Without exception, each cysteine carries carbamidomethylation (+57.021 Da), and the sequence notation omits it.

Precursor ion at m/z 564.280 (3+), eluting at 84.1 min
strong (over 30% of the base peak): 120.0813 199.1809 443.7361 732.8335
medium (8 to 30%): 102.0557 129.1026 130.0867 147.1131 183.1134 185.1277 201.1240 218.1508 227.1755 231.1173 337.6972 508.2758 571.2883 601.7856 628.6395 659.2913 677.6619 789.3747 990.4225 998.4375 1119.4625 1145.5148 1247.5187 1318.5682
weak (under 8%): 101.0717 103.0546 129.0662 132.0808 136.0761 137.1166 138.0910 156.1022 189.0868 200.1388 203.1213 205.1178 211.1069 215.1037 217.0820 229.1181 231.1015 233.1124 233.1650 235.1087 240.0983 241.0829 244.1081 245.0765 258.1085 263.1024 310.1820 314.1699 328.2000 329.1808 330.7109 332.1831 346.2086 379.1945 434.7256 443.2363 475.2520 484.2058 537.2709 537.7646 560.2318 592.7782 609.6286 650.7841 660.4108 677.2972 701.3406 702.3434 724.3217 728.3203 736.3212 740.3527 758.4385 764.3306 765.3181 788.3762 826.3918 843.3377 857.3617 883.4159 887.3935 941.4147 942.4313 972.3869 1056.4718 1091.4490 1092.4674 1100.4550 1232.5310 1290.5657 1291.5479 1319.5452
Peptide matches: {"IIFDEERSPEEQAK": "99%"}
Modifications: none
Monoisotopic mass: 1689.8210 Da
Protein's organism: Homo sapiens
Residues whose order the peaks leave open: E6-R7, P9-E10
Peak annotations: 101.0717 Q immonium, 102.0557 E immonium, 120.0813 F immonium, 129.1026 y1-H2O, 130.0867 y1-NH3, 147.1131 y1, 199.1809 a2, 200.1388 y2-H2O, 201.1240 y2-NH3, 217.0820 internal DE-CO, 218.1508 y2, 227.1755 b2, 235.1087 internal FD-CO, 240.0983 internal EQ-H2O, 245.0765 internal DE, 258.1085 internal EQ, 263.1024 internal FD, 328.2000 y3-H2O, 329.1808 y3-NH3, 346.2086 y3, 475.2520 y4, 484.2058 internal PEEQ, 537.2709 y9++, 592.7782 y10-H2O++, 601.7856 y10++, 650.7841 y11-NH3++, 659.2913 y11++, 701.3406 y6, 724.3217 y12-NH3++, 732.8335 y12++, 788.3762 y7, 789.3747 y13++

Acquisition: Species of origin: Homo sapiens. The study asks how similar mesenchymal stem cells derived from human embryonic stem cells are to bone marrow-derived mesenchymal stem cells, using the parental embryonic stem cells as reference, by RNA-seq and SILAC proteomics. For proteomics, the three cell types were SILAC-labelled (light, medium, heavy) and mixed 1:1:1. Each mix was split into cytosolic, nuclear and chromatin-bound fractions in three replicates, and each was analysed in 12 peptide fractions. Conditions of this sample: material: cultured cells; method: SILAC triplex (light, medium, heavy), Q Exactive HCD DDA; mixed cell types: embryonic stem cells, embryonic stem cell-derived MSC, bone marrow-derived MSC; extract: cytosolic protein fraction; fraction: 1. Fragmentation | HCD.